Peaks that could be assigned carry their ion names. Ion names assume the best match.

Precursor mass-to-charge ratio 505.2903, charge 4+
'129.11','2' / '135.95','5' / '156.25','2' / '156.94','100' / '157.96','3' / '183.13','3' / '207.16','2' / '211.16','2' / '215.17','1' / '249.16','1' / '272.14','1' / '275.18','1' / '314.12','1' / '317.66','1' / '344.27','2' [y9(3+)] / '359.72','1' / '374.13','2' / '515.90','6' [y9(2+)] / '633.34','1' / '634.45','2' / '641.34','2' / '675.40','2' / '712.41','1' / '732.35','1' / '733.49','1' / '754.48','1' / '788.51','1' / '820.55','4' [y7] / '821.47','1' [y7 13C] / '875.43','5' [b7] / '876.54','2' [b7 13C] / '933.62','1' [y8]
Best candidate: YALREIEIPLGELFARK [90%]
PTMs: none | Calculated monoisotopic mass: 2017.1360 Da | Error: -2.0 ppm | Bonds covered: 4 of 16 | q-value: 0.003 | From protein: F-box only protein 41 (Fbxo41, Q6NS60) | Species: Mus musculus | Neutral mass: 2017.132 Da

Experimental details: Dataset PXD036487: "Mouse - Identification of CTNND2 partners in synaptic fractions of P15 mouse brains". The sample derives from Mus musculus. Experimental condition: strain: Swiss; material: brain synaptic membrane fraction; time: postnatal day 15. Enzymatic digestion was performed using trypsin. Fragmentation by HCD; spectra measured on Orbitrap Fusion. Fragment masses are of low resolution, good to about 0.5 m/z.